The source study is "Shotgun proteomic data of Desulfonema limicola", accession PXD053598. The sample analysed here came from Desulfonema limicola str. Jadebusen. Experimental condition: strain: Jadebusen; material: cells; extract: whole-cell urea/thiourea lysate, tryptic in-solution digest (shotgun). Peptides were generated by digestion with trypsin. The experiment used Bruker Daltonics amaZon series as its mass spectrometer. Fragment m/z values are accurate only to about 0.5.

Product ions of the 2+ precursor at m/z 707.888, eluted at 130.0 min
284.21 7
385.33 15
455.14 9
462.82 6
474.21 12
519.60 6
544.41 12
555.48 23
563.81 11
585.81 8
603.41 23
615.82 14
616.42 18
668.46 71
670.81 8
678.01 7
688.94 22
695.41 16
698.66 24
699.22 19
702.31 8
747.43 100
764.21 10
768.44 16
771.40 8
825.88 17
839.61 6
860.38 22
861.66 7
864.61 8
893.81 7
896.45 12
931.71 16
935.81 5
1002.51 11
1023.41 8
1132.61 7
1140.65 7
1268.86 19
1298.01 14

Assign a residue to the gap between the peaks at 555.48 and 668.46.
Here the gap is 112.98, a match for leucine or isoleucine (L/I) with its residue mass of 113.08.

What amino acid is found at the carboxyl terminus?
K, lysine.

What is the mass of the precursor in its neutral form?
Neutral mass: 1413.761 Da; formula: (m/z − 1.00728) × 2.

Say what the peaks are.
519.60,y4
747.43,y6 +PM
860.38,y7 +L
931.71,y8 +A
1002.51,y9 +A
615.82,y11^2 +VE
284.21,b3 +LAV
555.48,b6 +EAA
668.46,b7 +L
896.45,b9 +PM
1268.86,b12 +GWE
935.81,b10-18
385.33,a4
699.22,precursor-18^2

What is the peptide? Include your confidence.
LAVEAALPMGWEK
Conf.: confident, 99%
Other possibilities: none